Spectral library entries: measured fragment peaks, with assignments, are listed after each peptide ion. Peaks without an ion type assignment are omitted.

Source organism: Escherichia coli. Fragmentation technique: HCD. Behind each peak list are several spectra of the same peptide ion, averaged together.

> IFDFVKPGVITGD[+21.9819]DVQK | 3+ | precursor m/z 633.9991
1278.67 : 8 (y12+)
1150.57 : 69 (y11+)
1133.55 : 9 (y11-NH3+)
1132.56 : 8 (y11-H2O+)
784.34 : 12 (y7+)
763.88 : 9 (b14++)
639.84 : 13 (y12++)
575.79 : 11 (y11++)
410.17 : 23 (internal FDF)
376.19 : 17 (b3+)
374.24 : 9 (y3+)
362.17 : 8 (internal DFV)
275.17 : 11 (y2+)
261.16 : 17 (b2+)
258.14 : 16 (y2-NH3+)
257.16 : 13 (y2-H2O+)
233.16 : 68 (a2+)
228.17 : 13 (internal VK)
147.11 : 26 (y1+)
130.09 : 18 (y1-NH3+)
129.10 : 82 (y1-H2O+)
120.08 : 100 (F immonium)
101.07 : 14 (Q immonium)
How sure: 99%

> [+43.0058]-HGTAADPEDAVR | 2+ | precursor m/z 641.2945
1101.52 : 28 (y11+)
1044.49 : 10 (y10+)
943.45 : 17 (y9+)
872.41 : 16 (y8+)
801.37 : 14 (y7+)
686.35 : 100 (y6+)
632.78 : 6 (precursor-NH3++)
460.25 : 4 (y4+)
345.22 : 19 (y3+)
238.09 : 7 (b2+)
181.07 : 22 (b1+)
175.12 : 23 (y1+)
153.08 : 18 (a1+)
110.07 : 40 (H immonium)
How sure: 99%

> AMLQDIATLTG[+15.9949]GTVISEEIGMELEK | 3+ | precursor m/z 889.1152
1277.63 : 71 (y11+)
1164.55 : 100 (y10+)
1077.51 : 29 (y9+)
1058.55 : 12 (b10+)
957.51 : 14 (b9+)
939.50 : 19 (b9-H2O+)
844.42 : 17 (b8+)
826.41 : 13 (b8-H2O+)
819.43 : 41 (y7+)
743.38 : 18 (b7+)
706.34 : 78 (y6+)
672.34 : 28 (b6+)
649.32 : 22 (y5+)
559.25 : 18 (b5+)
518.28 : 24 (y4+)
389.24 : 24 (y3+)
346.13 : 13 (internal SEE)
316.17 : 15 (b3+)
276.16 : 14 (y2+)
242.15 : 15 (internal LQ)
203.08 : 35 (b2+)
How sure: 99%